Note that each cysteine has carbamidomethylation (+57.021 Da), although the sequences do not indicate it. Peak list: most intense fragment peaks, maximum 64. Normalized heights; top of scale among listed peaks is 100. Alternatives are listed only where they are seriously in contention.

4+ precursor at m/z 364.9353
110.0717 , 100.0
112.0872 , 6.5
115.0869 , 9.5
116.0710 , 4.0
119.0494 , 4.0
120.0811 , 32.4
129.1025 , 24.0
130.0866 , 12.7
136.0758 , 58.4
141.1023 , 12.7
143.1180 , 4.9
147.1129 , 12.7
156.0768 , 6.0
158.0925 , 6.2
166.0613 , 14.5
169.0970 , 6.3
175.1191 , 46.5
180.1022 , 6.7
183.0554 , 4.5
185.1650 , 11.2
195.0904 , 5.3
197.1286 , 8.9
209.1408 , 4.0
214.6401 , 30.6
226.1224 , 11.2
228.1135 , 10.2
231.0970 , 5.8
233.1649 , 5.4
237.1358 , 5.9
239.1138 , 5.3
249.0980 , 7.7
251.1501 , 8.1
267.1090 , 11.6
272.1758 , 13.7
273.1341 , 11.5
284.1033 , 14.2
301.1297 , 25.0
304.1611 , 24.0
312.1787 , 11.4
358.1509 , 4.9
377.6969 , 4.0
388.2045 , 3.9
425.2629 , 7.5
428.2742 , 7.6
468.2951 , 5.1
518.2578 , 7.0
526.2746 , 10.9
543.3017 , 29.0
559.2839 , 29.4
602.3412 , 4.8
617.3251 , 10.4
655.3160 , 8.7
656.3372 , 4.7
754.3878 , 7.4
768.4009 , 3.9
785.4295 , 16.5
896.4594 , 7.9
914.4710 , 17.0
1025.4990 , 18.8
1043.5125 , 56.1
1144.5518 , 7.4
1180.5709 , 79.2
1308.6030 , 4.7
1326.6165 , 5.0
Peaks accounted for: y1 +R at 175.12; y2 +P at 272.18; y3 +R at 428.27; y3²⁺ at 214.64; y4 +D at 543.30; y6 +LE at 785.43; y7 +E at 914.47; y8 +E at 1043.51; y9 +H at 1180.57; y1-NH3 at 158.09; y4-NH3 at 526.27; y5-NH3 at 655.32; y6-NH3 at 768.40; y7-H2O at 896.46; y8-H2O at 1025.50; y10-NH3 at 1326.62; int HE-CO at 239.11; int HE-H2O at 249.10; int HE at 267.11; int YH-CO at 273.13; int YH at 301.13; Imm-H at 110.07; Imm-R-NH3 at 112.09; Imm-Y at 136.08
Candidate sequences:
1) LYHEELEDRPR	99%
PTMs: none
Precursor mass error: +1.0 ppm
Bond coverage: 8 of 10
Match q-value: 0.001
Specificity: one end was not made by the enzyme
Residues the ladder does not order: L1-Y2, L6-E7

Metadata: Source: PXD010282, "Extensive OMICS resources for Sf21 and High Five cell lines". The study's record names Spodoptera frugiperda and Trichoplusia ni. Sample conditions: strain: Sf21; material: cells; extract: tryptic peptides, high pH reversed-phase prefractionated; method: MaxQuant Andromeda peak list, HCD FTMS. Protein digestion was performed with trypsin. Charge deconvolution was applied to those fragments whose charge was readable.